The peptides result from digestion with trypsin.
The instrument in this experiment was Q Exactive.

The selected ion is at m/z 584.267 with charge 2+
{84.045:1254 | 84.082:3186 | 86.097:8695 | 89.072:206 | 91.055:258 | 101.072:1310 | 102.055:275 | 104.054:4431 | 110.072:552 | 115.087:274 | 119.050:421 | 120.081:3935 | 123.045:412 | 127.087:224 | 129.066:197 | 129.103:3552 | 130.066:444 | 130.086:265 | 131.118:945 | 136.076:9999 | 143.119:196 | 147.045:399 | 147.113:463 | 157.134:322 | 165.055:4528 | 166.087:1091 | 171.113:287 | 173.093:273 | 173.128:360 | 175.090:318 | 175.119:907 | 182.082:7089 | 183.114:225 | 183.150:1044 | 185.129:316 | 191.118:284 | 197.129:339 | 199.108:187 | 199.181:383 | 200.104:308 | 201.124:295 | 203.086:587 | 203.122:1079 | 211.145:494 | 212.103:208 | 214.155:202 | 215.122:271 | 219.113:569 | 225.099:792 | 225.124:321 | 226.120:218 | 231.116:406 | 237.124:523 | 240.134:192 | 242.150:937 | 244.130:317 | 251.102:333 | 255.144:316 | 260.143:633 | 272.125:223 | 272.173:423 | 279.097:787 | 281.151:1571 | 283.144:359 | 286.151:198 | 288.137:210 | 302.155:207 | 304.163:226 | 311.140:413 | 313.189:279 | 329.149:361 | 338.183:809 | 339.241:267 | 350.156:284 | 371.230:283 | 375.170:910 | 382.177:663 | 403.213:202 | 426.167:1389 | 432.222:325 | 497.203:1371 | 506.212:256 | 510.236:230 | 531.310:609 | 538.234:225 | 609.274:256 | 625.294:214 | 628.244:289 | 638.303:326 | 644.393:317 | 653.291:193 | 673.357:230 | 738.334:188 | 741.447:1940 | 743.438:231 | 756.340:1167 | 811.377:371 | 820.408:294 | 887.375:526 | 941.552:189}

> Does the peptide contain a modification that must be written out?
No modifications to list.

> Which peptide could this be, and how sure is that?
MKDYFAMVY
Probability: 98%

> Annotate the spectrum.
182.082 → y1
281.151 → y2
260.143 → b2
375.170 → b3
538.234 → b4
756.340 → b6
887.375 → b7
510.236 → y8-NH3++
738.334 → b6-H2O
302.155 → internal-AMV
350.156 → internal-FAM
382.177 → internal-YFA
426.167 → internal-DYF
497.203 → internal-DYFA
84.082 → K-NH3 immonium
104.054 → M immonium
120.081 → F immonium
136.076 → Y immonium

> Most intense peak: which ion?
m/z 136.076 = Y immonium; the immonium ion of tyrosine.

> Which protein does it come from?
Putative Nitrite oxidoreductase, alpha subunit (NITMOv2_4033, A0A0K2GIJ5), residues 754 to 762 (shared; other genes: 4).

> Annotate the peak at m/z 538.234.
m/z 538.234 is assigned as b4, that is, the first 4 residues (MKDY), charge 1+.